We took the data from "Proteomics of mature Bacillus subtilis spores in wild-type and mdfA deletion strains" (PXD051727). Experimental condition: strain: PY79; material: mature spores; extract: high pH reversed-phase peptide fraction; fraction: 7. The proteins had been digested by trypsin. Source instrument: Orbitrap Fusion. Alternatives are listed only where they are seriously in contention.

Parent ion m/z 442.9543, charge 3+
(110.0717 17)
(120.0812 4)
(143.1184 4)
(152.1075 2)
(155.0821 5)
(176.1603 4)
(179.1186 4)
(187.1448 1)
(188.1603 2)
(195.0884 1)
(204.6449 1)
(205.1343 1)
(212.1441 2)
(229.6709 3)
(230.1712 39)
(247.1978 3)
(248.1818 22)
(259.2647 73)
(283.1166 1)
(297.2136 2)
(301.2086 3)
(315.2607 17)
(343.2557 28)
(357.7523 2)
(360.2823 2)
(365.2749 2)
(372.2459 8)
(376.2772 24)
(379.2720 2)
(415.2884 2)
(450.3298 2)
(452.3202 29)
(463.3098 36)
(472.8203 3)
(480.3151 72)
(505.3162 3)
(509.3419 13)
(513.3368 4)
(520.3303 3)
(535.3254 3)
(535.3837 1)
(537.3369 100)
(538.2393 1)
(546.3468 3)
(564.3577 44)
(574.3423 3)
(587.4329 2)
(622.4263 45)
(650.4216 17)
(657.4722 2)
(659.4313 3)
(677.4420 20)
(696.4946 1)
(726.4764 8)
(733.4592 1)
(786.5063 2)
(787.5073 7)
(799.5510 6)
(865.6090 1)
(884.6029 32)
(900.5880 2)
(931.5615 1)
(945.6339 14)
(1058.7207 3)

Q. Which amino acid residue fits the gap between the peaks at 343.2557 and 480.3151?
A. Gap of 137.0594 observed, consistent with residue mass 137.0589 for histidine (H).

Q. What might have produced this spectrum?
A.
* [+229.1629]-IHGILTSK[+229.1629] | 0.99

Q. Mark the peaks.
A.
| m/z | ion |
|---|---|
| 537.3369 | b3 |
| 480.3151 | b2 |
| 622.4263 | a4 |
| 564.3577 | y3 |
| 230.1712 | whole tag |
| 463.3098 | y2 |
| 452.3202 | a2 |
| 343.2557 | b1 |
| 376.2772 | y1 |
| 677.4420 | y4 |
| 110.0717 | H immonium |
| 315.2607 | a1 |
| 650.4216 | b4 |
| 509.3419 | a3 |
| 659.4313 | y4-H2O |
| 546.3468 | y3-H2O |
| 195.0884 | internal HG |

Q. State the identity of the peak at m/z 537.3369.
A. The ion at m/z 537.3369 is b3, corresponding to the first 3 residues (IHG), charge 1+.

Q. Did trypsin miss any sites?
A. Zero missed sites.

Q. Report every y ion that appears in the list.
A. y1, y2, y3 and y4.